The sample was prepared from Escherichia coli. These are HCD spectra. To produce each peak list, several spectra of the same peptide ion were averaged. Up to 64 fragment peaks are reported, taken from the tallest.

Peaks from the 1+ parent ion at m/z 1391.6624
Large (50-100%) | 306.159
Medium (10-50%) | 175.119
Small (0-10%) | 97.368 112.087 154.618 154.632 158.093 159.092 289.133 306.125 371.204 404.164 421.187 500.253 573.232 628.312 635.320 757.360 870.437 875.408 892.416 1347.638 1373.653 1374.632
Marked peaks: y(1)+ = 175.119, y(2)+ = 306.159, y(3)+ = 421.187, y(5)+ = 635.320, y(7)+ = 892.416, b(3)+ = 371.204, b(4)+ = 500.253, b(5)+ = 628.312, b(6)+ = 757.360, b(7)+ = 870.437, y(7)-NH3+ = 875.408, p-H2O+ = 1373.653, p-NH3+ = 1374.632, internal WEQE = 573.232, imm(R-NH3) = 112.087, imm(W) = 159.092
Shortlist:
- AIWEQELTDMR | 0.99
Modified residues: none | Formula: C60H94N16O20S | Bonds covered: 8 of 10 | Protein: Aspartate aminotransferase (aspC, P00509) | Taxon: Escherichia coli | Order not shown by the fragments: A1-W3